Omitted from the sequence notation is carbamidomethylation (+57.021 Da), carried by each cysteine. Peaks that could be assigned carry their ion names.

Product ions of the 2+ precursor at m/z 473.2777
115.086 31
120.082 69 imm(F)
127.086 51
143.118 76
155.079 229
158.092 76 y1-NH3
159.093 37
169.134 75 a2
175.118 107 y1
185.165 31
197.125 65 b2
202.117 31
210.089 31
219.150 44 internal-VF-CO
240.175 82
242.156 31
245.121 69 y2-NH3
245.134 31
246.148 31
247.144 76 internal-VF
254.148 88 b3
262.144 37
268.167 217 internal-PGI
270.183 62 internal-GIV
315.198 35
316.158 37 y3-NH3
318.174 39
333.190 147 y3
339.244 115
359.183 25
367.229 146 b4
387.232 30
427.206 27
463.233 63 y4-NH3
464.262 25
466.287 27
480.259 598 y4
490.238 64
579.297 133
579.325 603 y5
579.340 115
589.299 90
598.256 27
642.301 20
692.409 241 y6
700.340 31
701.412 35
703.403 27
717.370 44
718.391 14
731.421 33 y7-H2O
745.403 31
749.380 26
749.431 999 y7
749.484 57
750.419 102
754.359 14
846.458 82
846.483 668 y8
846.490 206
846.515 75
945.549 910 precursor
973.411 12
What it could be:
  VPGIVFASR - 99%
Modified residues: none; Elemental formula: C44H72N12O11; Monoisotopic mass: 944.5444 Da; Precursor mass error: -3.7 ppm; Share of listed intensity explained: 71%; Order not fixed by the main ion series: A7-S8

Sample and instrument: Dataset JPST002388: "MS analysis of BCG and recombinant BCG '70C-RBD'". The enzyme used for digestion was trypsin. What were the spectra measured on? TripleTOF 5600.